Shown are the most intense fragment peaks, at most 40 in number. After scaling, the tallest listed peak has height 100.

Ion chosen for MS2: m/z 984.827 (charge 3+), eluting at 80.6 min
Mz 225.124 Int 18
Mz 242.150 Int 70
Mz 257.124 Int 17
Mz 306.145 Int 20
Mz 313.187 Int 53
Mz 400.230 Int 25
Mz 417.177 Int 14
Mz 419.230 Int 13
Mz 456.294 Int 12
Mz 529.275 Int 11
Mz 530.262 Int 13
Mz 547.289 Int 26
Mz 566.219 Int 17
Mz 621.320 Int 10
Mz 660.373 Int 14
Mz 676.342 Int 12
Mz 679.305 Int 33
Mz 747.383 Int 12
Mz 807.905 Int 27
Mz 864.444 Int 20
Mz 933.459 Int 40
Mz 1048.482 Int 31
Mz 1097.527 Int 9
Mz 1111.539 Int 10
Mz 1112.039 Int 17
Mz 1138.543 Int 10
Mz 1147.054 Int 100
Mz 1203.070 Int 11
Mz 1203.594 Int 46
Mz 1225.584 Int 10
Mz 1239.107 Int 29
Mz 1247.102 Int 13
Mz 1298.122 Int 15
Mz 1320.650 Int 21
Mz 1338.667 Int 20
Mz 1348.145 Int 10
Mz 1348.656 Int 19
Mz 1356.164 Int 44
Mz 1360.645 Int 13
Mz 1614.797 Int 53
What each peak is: 400.230 y3; 529.275 y4; 676.342 y5; 747.383 y6; 933.459 y7; 1048.482 y8; 1614.797 y13; 807.905 y13(2+); 864.444 y14(2+); 1147.054 y19(2+); 1203.594 y20(2+); 1239.107 y21(2+); 1320.650 y22(2+); 1356.164 y23(2+); 242.150 b2; 313.187 b3; 547.289 b5; 660.373 b6; 1225.584 b11; 1338.667 b12; 1138.543 y19-17(2+); 225.124 b2-17; 530.262 b5-17; 306.145 int AYA; 419.230 int AYAL; 566.219 int PESHD; 679.305 int PESHDI
First choice: LQAYALPESHDIPQNKVDWAFEPQR
Certainty: very strong
Could also be: none in contention
PTMs: none; Intensity explained: 82%; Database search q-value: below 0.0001; From protein: Enterobactin synthase component B (entB, P0ADI5); Measured neutral mass: 2951.459 Da; Residues whose order the peaks leave open: L1-Q2, P7-D11, P13-V17, P23-R25

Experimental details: Material from Escherichia coli was analysed. Sample details: strain: K-12; material: cell pellet; medium: M9 minimal medium with glucose. Digestion protease: trypsin. Fragment spectra were generated by HCD and measured on Q Exactive Plus.